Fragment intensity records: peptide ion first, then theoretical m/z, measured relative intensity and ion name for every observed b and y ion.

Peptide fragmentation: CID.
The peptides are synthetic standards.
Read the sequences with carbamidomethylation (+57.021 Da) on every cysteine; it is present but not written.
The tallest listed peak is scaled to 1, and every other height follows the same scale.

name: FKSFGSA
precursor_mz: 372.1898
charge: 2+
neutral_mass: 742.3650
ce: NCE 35
Mz: [177.087,234.108,276.171,284.150,298.656,327.666,363.203,381.177,468.209,510.271,567.293,596.304,654.325]
i: [0.091,0.168,0.413,0.008,0.004,0.135,1.000,0.019,0.534,0.259,0.145,0.081,0.360]
annotation: ["y2","y3","b2","b5^2+","y6^2+","b6^2+","b3","y4","y5","b4","b5","y6","b6"]

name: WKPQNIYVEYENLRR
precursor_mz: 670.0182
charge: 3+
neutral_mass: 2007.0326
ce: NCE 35
Mz: [315.182,327.672,331.220,344.198,384.214,412.234,425.730,444.304,465.745,490.251,515.279,540.293,558.347,579.801,654.336,661.332,677.859,687.390,725.854,734.881,767.420,782.875,798.910,839.417,847.436,850.453,917.468,930.483,1029.552,1078.564,1158.594,1241.627,1321.658,1450.700]
i: [0.035,0.001,0.001,0.001,0.001,0.001,0.006,0.001,0.001,0.001,0.001,0.001,0.002,0.001,0.001,0.017,0.001,0.001,0.001,0.008,0.001,0.001,0.003,0.006,1.000,0.007,0.008,0.001,0.001,0.001,0.001,0.001,0.001,0.001]
annotation: ["b2","b5^2+","y2","y5^2+","b6^2+","b3","y6^2+","y3","b7^2+","y7^2+","b8^2+","b4","y4","b9^2+","b5","b10^2+","y10^2+","y5","b11^2+","y11^2+","b6","b12^2+","y12^2+","b13^2+","y13^2+","y6","b14^2+","b7","b8","y8","b9","y9","b10","b11"]

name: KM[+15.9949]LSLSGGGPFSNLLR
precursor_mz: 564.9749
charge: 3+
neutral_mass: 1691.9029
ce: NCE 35
Mz: [175.119,195.114,201.147,258.169,276.138,288.203,295.173,301.685,338.689,367.199,375.219,389.222,395.710,401.287,423.745,424.221,452.256,472.747,476.254,480.767,509.277,515.330,546.281,589.338,589.797,602.362,609.336,646.819,652.852,676.370,703.361,709.394,733.391,749.430,759.903,782.911,790.413,846.483,847.434,903.505,944.487,960.526,1017.548,1091.555,1104.580,1178.587,1304.696]
i: [0.039,0.003,0.015,0.003,0.008,0.078,0.004,0.009,0.014,0.011,0.008,0.030,0.031,0.052,1.000,1.000,0.198,0.060,0.023,0.099,0.117,0.181,0.453,0.127,0.127,0.178,0.014,0.036,0.030,0.073,0.127,0.025,0.078,0.073,0.174,0.030,0.118,0.190,0.438,0.028,0.007,0.012,0.007,0.007,0.003,0.002,0.001]
annotation: ["y1","b3^2+","y3^2+","y4^2+","b2","y2","b5^2+","y5^2+","b6^2+","b7^2+","y6^2+","b3","b8^2+","y3","y7^2+","b9^2+","y8^2+","b10^2+","b4","y9^2+","y10^2+","y4","b11^2+","b5","b12^2+","y5","y12^2+","b13^2+","y13^2+","b6","b14^2+","y14^2+","b7","y6","b15^2+","y15^2+","b8","y7","b9","y8","b10","y9","y10","b11","y11","b12","y13"]

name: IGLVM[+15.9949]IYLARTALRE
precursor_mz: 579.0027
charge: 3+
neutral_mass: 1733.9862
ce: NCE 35
Mz: [171.113,209.126,244.645,284.197,295.169,304.162,373.219,383.265,408.738,417.246,465.280,488.283,530.301,546.812,573.839,589.330,603.354,624.363,643.385,659.881,676.871,716.423,726.406,745.432,782.948,794.474,806.448,811.458,816.469,919.532,990.569,1092.616,1146.670,1205.700,1247.718]
i: [0.011,0.001,0.001,0.068,0.001,0.002,0.014,0.026,0.050,0.015,0.107,0.008,0.027,0.164,0.001,0.017,0.261,0.006,0.016,0.003,1.000,0.002,0.736,0.005,0.299,0.012,0.016,0.565,0.007,0.010,0.003,0.001,0.001,0.001,0.001]
annotation: ["b2","y3^2+","y4^2+","b3","y5^2+","y2","y6^2+","b4","y7^2+","y3","y8^2+","y4","b5","y9^2+","b10^2+","y5","y10^2+","b11^2+","b6","b12^2+","y11^2+","b13^2+","y12^2+","y6","y13^2+","b14^2+","b7","y14^2+","y7","b8","b9","y9","b10","y10","b11"]

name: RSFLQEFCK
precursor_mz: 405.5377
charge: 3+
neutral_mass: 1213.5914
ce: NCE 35
Mz: [147.113,154.075,196.108,227.610,244.140,252.650,292.131,307.143,316.679,356.160,381.201,391.209,412.702,454.212,486.236,504.293,529.752,534.750,583.254,632.352,711.313,761.394]
i: [0.138,0.005,0.013,0.047,0.040,0.196,0.135,0.045,1.000,0.375,0.323,0.652,0.018,0.480,0.088,0.593,0.023,0.119,0.893,0.134,0.124,0.019]
annotation: ["y1","y2^2+","b3^2+","y3^2+","b2","b4^2+","y4^2+","y2","b5^2+","y5^2+","b6^2+","b3","y6^2+","y3","y7^2+","b4","y8^2+","b8^2+","y4","b5","y5","b6"]

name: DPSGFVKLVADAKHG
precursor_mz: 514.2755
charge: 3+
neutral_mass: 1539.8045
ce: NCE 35
Mz: [171.100,213.087,213.098,264.132,299.651,300.119,341.193,349.185,357.140,366.190,405.727,412.230,422.732,469.775,472.266,504.209,519.309,527.257,565.298,592.843,598.294,603.277,621.354,664.864,664.870,697.363,713.396,731.372,733.394,810.447,844.456,938.542,943.525,1014.562,1129.589,1200.626,1241.700]
i: [0.017,0.226,0.226,0.042,0.075,0.087,0.055,0.071,0.041,0.020,0.077,0.138,0.066,0.298,0.135,0.189,0.031,0.168,0.032,0.171,0.471,0.068,0.766,1.000,1.000,0.166,0.070,0.119,0.038,0.054,0.139,0.006,0.031,0.005,0.007,0.010,0.001]
annotation: ["y3^2+","b2","y2","y5^2+","y6^2+","b3","y3","y7^2+","b4","b7^2+","y8^2+","y4","b8^2+","y9^2+","b9^2+","b5","y10^2+","y5","b11^2+","y11^2+","y6","b6","y12^2+","b13^2+","y13^2+","y7","y14^2+","b7","b14^2+","y8","b8","y9","b9","b10","b11","b12","y12"]

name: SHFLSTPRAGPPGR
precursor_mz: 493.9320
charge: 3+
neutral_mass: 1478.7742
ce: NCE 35
Mz: [165.100,175.119,186.587,213.627,225.098,232.140,242.137,243.129,277.656,329.193,337.169,372.167,404.233,426.246,454.757,463.746,483.267,485.251,498.273,499.264,527.775,554.305,554.815,572.283,576.301,624.828,628.349,653.339,673.330,710.406,770.383,807.458,926.484,995.538,1054.543]
i: [0.001,0.003,0.001,0.001,0.143,0.001,0.001,0.002,0.001,0.002,0.002,0.071,0.013,0.009,0.019,0.005,0.008,0.049,0.003,0.001,0.003,0.009,0.156,0.006,0.003,0.001,1.000,0.006,0.002,0.001,0.001,0.001,0.001,0.001,0.001]
annotation: ["y3^2+","y1","b3^2+","y4^2+","b2","y2","y5^2+","b4^2+","y6^2+","y3","b6^2+","b3","y8^2+","y4","y9^2+","b8^2+","y5","b4","y10^2+","b9^2+","b10^2+","y6","y11^2+","b5","b11^2+","b12^2+","y12^2+","b13^2+","b6","y7","b7","y8","b8","y10","b10"]

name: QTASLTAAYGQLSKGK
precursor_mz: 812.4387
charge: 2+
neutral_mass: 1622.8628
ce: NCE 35
Mz: [230.114,301.151,332.229,388.183,419.261,440.748,476.267,501.267,511.785,532.345,562.309,602.314,618.851,660.404,662.367,673.352,697.886,717.425,739.386,744.389,748.409,880.489,907.452,951.526,964.473,1022.563,1092.532,1123.611,1205.616,1236.695,1292.648,1323.727,1394.764,1420.743,1477.765,1495.812]
i: [0.010,0.027,0.062,0.021,0.197,0.011,0.035,0.040,0.024,0.171,0.090,0.074,0.109,0.080,0.502,0.073,0.425,0.645,0.173,0.081,0.287,0.710,0.065,0.904,0.046,0.864,0.045,1.000,0.113,0.166,0.056,0.219,0.125,0.086,0.036,0.030]
annotation: ["b2","b3","y3","b4","y4","y8^2+","y9^2+","b5","y10^2+","y5","y11^2+","b6","y12^2+","y6","y13^2+","b7","y14^2+","y7","b15^2+","b8","y15^2+","y8","b9","y9","b10","y10","b11","y11","b12","y12","b13","y13","y14","b14","b15","y15"]

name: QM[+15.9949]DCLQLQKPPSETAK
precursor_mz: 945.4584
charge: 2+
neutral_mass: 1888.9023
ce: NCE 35
Mz: [276.101,319.198,391.128,429.240,448.240,493.269,535.272,551.159,581.273,613.841,632.325,664.243,670.383,678.326,729.378,750.398,786.363,792.302,807.911,836.887,857.473,872.406,881.429,905.386,985.531,1033.444,1098.615,1161.539,1226.674,1258.592,1339.758,1355.645,1442.677,1499.789,1571.719,1614.816,1672.767,1743.804]
i: [0.003,0.025,0.028,0.001,0.012,0.003,0.019,0.004,0.002,0.015,0.048,0.027,0.014,0.001,1.000,0.287,0.004,0.031,0.080,0.011,0.215,0.093,0.056,0.860,0.070,0.073,0.147,0.106,0.053,0.006,0.021,0.001,0.003,0.038,0.017,0.014,0.002,0.002]
annotation: ["b2","y3","b3","y8^2+","y4","y9^2+","y5","b4","b9^2+","y11^2+","y6","b5","y12^2+","b11^2+","y7","y13^2+","b13^2+","b6","y14^2+","b14^2+","y8","b15^2+","y15^2+","b7","y9","b8","y10","b9","y11","b10","y12","b11","b12","y13","b13","y14","b14","b15"]

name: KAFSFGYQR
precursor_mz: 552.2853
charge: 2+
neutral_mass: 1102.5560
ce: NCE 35
Mz: [175.119,200.139,217.624,262.135,303.178,335.669,347.208,379.185,434.240,452.719,465.229,466.241,488.238,523.262,581.308,638.330,670.331,757.363,801.393,904.431,929.452,975.468]
i: [0.032,0.064,0.002,0.001,0.028,0.006,0.066,0.002,0.057,0.019,0.003,0.064,0.009,0.404,0.097,0.024,0.369,0.624,0.035,0.987,0.058,1.000]
annotation: ["y1","b2","b4^2+","y4^2+","y2","y5^2+","b3","y6^2+","b4","y7^2+","b8^2+","y3","y8^2+","y4","b5","b6","y5","y6","b7","y7","b8","y8"]

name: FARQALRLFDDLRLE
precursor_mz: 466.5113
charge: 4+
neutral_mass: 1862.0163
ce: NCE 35
Mz: [148.060,188.111,209.126,219.113,252.140,261.145,265.668,281.836,287.658,319.531,323.182,344.200,368.554,375.214,380.695,392.884,406.896,417.246,422.251,445.239,454.230,454.258,478.793,482.933,496.944,503.272,510.772,530.330,534.967,548.978,552.327,572.657,572.662,574.310,588.822,609.841,645.357,645.364,667.354,680.883,687.394,723.896,744.912,760.384,801.947,907.452,1020.536]
i: [0.030,0.003,0.001,0.027,0.039,0.090,0.068,0.004,0.036,0.011,0.064,0.027,0.024,0.014,0.021,0.002,0.531,0.670,0.060,0.553,0.011,0.011,0.072,0.007,0.001,0.014,0.001,0.300,0.613,0.354,0.132,1.000,1.000,0.037,0.073,0.239,0.315,0.315,0.699,0.062,0.001,0.003,0.005,0.034,0.001,0.001,0.001]
annotation: ["y1","b3^2+","y3^2+","b2","b4^2+","y2","y4^2+","b7^3+","b5^2+","b8^3+","y5^2+","b6^2+","b9^3+","b3","y6^2+","y9^3+","b10^3+","y3","b7^2+","b11^3+","y7^2+","y11^3+","b8^2+","b12^3+","y12^3+","b4","y8^2+","y4","b13^3+","y13^3+","b9^2+","y14^3+","b14^3+","b5","y9^2+","b10^2+","y5","y10^2+","b11^2+","y11^2+","b6","b12^2+","y12^2+","y6","b13^2+","y7","y8"]